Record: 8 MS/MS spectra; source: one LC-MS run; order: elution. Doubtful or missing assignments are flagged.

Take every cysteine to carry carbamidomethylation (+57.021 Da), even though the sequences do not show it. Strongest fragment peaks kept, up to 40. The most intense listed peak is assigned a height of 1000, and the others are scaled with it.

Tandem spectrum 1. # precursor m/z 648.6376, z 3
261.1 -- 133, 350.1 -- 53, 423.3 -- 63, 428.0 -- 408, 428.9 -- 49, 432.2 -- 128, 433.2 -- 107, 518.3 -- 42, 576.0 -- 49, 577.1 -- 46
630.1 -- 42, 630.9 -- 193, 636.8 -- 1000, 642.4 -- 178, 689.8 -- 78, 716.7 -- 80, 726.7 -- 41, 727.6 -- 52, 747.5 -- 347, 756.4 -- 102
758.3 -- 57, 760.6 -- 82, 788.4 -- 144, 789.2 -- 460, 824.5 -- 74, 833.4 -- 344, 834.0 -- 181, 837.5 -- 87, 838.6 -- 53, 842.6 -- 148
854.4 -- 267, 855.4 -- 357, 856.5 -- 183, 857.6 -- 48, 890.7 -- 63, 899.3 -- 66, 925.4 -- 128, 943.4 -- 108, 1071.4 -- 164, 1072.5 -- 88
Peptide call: ETHGSTSSSSKPPLDGN(+0.98)NK
ID confidence: 0.90
Other candidates: ETHGSTSSSSKPPLDGNN(+0.98)K (prob. 0.05)
Positional isomers that this scan does not fully resolve.
Elemental formula: C78H126N24O34
Mass error: +2.1 ppm
Protein's organism: Arabidopsis thaliana
Measured neutral mass: 1942.891 Da
Explained peaks for the first candidate: y2 at 261.1; b3-H2O at 350.1; b13^2+ at 642.4; b14-H2O^2+ at 689.8; y14^2+ at 716.7; b15-H2O^2+ at 747.5; b15^2+ at 756.4; y7 at 758.3; y15^2+ at 760.6; y16^2+ at 789.2; b17-H2O^2+ at 833.4; y8-H2O at 837.5; y8-H2O isotope at 838.6; b17^2+ at 842.6; y8 at 855.4; y8 isotope at 856.5; b10-H2O at 943.4; b11-H2O at 1071.4; b11-H2O isotope at 1072.5

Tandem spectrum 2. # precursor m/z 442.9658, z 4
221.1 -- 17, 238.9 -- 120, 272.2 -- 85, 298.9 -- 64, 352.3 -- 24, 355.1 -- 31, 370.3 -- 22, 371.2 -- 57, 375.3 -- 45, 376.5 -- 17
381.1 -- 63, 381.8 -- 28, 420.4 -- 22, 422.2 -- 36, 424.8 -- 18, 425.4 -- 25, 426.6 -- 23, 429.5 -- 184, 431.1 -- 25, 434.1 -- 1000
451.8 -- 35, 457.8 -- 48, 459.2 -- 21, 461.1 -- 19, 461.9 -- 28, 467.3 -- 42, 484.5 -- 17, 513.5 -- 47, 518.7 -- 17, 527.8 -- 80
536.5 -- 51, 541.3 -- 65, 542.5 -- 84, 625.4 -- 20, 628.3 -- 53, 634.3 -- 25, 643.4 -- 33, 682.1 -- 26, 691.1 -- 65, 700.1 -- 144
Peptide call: unassigned
Measured neutral mass: 1767.834 Da

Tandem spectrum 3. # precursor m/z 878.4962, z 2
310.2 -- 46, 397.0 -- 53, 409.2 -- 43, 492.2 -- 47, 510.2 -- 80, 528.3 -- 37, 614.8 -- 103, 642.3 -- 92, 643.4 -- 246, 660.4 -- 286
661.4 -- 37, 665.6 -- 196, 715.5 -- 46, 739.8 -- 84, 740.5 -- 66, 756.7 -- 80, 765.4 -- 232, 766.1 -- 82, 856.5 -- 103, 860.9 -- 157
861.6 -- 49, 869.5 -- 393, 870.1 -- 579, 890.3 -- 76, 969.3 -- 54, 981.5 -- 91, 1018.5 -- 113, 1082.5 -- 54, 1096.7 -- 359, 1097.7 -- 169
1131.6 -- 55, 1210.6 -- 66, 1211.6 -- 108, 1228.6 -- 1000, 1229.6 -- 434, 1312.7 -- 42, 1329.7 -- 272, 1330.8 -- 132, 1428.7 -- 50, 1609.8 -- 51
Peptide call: LLTVTPIKDDQGNTIK
ID confidence: 0.99
Elemental formula: C77H134N20O26
Mass error: +0.0 ppm
Measured neutral mass: 1754.978 Da
Explained peaks: b3-H2O at 310.2; b4-H2O at 409.2; b5-H2O at 510.2; b5 at 528.3; y11^2+ at 614.8; y6-H2O at 642.3; y6-NH3 at 643.4; y6 at 660.4; y6 isotope at 661.4; y12^2+ at 665.6; b14-H2O^2+ at 739.8; y14^2+ at 765.4; p-H2O^2+ at 869.5; y8 at 890.3; b9 at 981.5; y9 at 1018.5; b10 at 1096.7; b10 isotope at 1097.7; y10 at 1131.6; y11-H2O at 1210.6; y11-NH3 at 1211.6; y11 at 1228.6; y11 isotope at 1229.6; y12-NH3 at 1312.7; y12 at 1329.7; y12 isotope at 1330.8; y13 at 1428.7; b15 at 1609.8

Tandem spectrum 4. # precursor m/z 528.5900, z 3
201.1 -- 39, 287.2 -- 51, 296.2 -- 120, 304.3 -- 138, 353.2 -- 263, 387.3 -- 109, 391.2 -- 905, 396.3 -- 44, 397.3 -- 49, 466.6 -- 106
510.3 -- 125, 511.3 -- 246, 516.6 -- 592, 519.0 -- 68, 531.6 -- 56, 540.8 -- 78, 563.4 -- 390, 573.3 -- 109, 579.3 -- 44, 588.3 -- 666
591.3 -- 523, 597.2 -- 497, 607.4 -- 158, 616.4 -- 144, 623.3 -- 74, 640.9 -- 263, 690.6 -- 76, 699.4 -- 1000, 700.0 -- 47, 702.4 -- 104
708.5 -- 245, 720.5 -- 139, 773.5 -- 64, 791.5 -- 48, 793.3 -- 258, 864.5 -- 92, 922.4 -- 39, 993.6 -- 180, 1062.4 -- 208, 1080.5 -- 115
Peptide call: APPSPLN(+0.98)DAESLSER
ID confidence: 0.95
Elemental formula: C66H106N18O27
Mass error: +0.4 ppm
Measured neutral mass: 1582.748 Da
Explained peaks: y5^2+ at 296.2; y2 at 304.3; b4 at 353.2; y7-H2O^2+ at 387.3; y3 at 391.2; y7^2+ at 396.3; b8^2+ at 397.3; y9^2+ at 511.3; b11^2+ at 540.8; b6 at 563.4; y5-H2O at 573.3; b12-H2O^2+ at 588.3; y5 at 591.3; b12^2+ at 597.2; y11-H2O^2+ at 607.4; y11^2+ at 616.4; b13^2+ at 640.9; y13-H2O^2+ at 699.4; y6-H2O at 702.4; y13^2+ at 708.5; y6 at 720.5; y7 at 791.5; b8 at 793.3; b9 at 864.5; b10 at 993.6; b11-H2O at 1062.4; b11 at 1080.5

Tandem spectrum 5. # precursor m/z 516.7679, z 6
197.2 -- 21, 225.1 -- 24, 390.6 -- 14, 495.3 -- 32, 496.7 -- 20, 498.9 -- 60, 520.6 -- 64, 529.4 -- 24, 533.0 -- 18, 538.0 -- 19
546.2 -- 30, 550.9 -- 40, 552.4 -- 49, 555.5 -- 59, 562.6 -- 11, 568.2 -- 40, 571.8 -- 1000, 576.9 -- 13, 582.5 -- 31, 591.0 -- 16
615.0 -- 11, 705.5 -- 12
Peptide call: ELPDANTRPEDLWAAHSKPVYPLPHNK
ID confidence: 0.90
Elemental formula: C140H211N39O41
Mass error: +0.4 ppm
Measured neutral mass: 3094.564 Da
Explained peaks: b2-H2O at 225.1; y4 at 495.3; y13^3+ at 496.7; y15^3+ at 582.5

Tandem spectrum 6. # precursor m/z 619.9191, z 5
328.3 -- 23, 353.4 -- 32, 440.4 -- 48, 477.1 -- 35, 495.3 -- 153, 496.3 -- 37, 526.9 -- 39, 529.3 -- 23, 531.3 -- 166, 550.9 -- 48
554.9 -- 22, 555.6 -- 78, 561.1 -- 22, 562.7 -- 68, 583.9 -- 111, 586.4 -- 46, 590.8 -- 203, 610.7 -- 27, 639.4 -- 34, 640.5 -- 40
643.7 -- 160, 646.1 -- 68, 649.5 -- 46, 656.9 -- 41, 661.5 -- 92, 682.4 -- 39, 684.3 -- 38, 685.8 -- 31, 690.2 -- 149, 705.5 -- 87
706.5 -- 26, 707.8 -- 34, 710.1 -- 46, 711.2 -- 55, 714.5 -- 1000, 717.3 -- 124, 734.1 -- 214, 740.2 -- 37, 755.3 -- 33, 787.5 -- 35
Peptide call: ELPDANTRPEDLWAAHSKPVYPLPHNK
ID confidence: 0.55
Other candidates: another sequence or form (prob. 0.45)
Measured neutral mass: 3094.559 Da
Explained peaks: y4 at 495.3; y4 isotope at 496.3; y6 at 705.5; y6 isotope at 706.5; y19^3+ at 734.1

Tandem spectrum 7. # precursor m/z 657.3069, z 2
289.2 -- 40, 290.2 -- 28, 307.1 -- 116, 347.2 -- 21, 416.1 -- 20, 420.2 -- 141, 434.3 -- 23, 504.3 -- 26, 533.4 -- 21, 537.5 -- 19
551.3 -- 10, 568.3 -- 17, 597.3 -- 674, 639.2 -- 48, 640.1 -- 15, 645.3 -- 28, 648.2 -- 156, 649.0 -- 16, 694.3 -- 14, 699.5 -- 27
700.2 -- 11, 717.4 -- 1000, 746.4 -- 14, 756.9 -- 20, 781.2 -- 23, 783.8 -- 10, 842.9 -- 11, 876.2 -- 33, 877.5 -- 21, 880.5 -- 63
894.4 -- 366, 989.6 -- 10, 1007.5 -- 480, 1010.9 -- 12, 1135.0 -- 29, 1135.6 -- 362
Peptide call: SSGTSYPDVLKC
ID confidence: 0.30
Other candidates: another sequence or form (prob. 0.70)
Measured neutral mass: 1312.599 Da
Explained peaks: y2-H2O at 289.2; y2 at 307.1; b5 or y3 at 420.2; p-H2O^2+ at 648.2; y7-NH3 at 877.5; y7 at 894.4; b10 at 1007.5; b11 at 1135.6

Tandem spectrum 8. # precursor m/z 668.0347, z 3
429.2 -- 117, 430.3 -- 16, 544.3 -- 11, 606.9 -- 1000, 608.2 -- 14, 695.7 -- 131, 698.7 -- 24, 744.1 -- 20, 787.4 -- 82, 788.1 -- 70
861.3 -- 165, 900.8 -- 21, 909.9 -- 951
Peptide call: SPPPLDAPLSIIEKDPNAK
ID confidence: 0.90
Elemental formula: C90H148N22O29
Mass error: +2.0 ppm
Protein's organism: Arabidopsis thaliana
Measured neutral mass: 2001.082 Da
Explained peaks: y4 at 429.2; y4 isotope at 430.3; y5 at 544.3; y17^3+ at 606.9; y13^2+ at 698.7; b15^2+ at 787.4; y16^2+ at 861.3; y17^2+ at 909.9

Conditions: Sample source (organism): Arabidopsis thaliana. Recombinant protein incubated with ATP, separated by SDS-PAGE, in-gel tryptic digestion, LC-MS/MS on an LTQ Orbitrap. Conditions of this sample: material: recombinant phototropin2 protein. The enzyme used for digestion was trypsin. Measured on LTQ Orbitrap (CID). Fragment m/z values are accurate only to about 0.5.